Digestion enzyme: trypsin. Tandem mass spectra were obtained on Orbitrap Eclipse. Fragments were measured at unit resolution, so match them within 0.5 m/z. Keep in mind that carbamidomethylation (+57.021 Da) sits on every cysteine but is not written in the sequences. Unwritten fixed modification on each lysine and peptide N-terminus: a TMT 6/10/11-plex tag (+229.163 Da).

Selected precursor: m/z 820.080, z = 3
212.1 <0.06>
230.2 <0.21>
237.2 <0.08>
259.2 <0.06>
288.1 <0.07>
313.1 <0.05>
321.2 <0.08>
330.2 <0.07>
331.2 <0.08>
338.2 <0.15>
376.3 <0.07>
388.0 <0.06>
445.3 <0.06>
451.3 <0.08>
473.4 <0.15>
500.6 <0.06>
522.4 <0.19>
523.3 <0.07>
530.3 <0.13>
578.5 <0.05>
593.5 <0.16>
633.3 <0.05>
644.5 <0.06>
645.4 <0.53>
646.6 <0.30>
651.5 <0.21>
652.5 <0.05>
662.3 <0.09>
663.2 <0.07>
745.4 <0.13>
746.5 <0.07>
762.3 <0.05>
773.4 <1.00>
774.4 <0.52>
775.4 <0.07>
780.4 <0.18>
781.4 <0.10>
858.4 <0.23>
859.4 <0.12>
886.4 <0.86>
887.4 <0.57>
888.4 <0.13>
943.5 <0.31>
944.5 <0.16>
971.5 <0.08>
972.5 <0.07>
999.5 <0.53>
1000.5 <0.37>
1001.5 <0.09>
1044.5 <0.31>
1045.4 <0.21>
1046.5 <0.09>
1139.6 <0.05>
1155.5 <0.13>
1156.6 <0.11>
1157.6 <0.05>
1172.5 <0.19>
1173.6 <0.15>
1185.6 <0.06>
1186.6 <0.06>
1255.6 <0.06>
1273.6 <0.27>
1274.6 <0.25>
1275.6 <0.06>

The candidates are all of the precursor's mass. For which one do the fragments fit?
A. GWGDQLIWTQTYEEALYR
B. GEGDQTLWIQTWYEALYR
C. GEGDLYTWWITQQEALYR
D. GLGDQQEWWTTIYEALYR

Choice A, GWGDQLIWTQTYEEALYR.

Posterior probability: 0.99
Fragment assignments:
  259.2 a1
  321.2 y2-NH3
  338.2 y2
  445.3 a2
  451.3 y3
  473.4 b2
  522.4 y4
  523.3 y4 M+1
  530.3 b3
  593.5 b8++
  633.3 y5-H2O
  645.4 b4
  651.5 y5
  652.5 y5 M+1
  745.4 a5
  773.4 b5
  774.4 b5 M+1
  780.4 y6
  781.4 y6 M+1
  858.4 a6
  886.4 b6
  887.4 b6 M+1
  943.5 y7
  944.5 y7 M+1
  999.5 b7
  1000.5 b7 M+1
  1044.5 y8
  1045.4 y8 M+1
  1155.5 y9-NH3
  1156.6 y9-NH3 M+1
  1172.5 y9
  1173.6 y9 M+1
  1185.6 b8
  1255.6 y10-H2O
  1273.6 y10
  1274.6 y10 M+1